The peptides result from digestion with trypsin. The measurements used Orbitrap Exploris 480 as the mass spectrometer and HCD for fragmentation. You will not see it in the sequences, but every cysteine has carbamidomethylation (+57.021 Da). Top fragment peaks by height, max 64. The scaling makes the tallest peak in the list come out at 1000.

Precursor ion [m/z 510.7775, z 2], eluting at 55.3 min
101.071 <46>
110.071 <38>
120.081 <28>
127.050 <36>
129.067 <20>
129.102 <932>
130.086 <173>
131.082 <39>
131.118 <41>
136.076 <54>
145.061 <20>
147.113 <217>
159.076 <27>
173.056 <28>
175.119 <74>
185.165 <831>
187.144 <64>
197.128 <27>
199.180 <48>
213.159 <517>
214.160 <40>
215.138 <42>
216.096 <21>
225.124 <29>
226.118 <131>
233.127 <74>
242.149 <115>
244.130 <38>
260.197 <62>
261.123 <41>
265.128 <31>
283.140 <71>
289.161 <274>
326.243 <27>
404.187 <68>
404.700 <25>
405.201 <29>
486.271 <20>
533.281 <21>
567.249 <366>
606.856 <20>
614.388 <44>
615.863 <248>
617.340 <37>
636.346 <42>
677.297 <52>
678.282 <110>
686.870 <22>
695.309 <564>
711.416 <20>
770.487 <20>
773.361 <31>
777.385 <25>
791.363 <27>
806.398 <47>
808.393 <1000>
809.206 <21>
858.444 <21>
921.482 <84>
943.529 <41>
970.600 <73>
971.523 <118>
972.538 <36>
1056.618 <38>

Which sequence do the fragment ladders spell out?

With a charge of 2+, the precursor at m/z 510.7775 amounts to 1019.540 Da as a neutral molecule.

The y series goes from the C-terminus, and its starting value is water plus a proton (19.018):
y1 175.119: +156.101 = R
y2 289.161: +114.042 = N
y3 404.187: +115.026 = D
y4 567.249: +163.062 = Y
y5 695.309: +128.060 = Q
y6 808.393: +113.084 = L/I
y7 921.482: +113.089 = L/I
From: last y ion; to: whole peptide (MH+); difference: 99.07 = V

The b ladder begins at 1.007 (a proton) and is read from the N-terminus:
b2 213.159: +212.152 = possibly L/I + V (order not shown)
b3 326.243: +113.084 = L/I

The spectrum is assigned to VIIQYDNR, calculated mass 1019.540 Da. Note that the steps do not separate L from I.

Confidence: 0.99
Explained peaks: immonium Q at 101.07, immonium Y at 136.08, y1+ at 175.12, a2+ at 185.17, b2+ at 213.16, internal-IQ at 242.15, y2+ at 289.16, b3+ at 326.24, y3+ at 404.19, y6++ at 404.70, y4+ at 567.25, y5-H2O+ at 677.30, y5-NH3+ at 678.28, y5+ at 695.31, y6-NH3+ at 791.36, y6+ at 808.39, y7+ at 921.48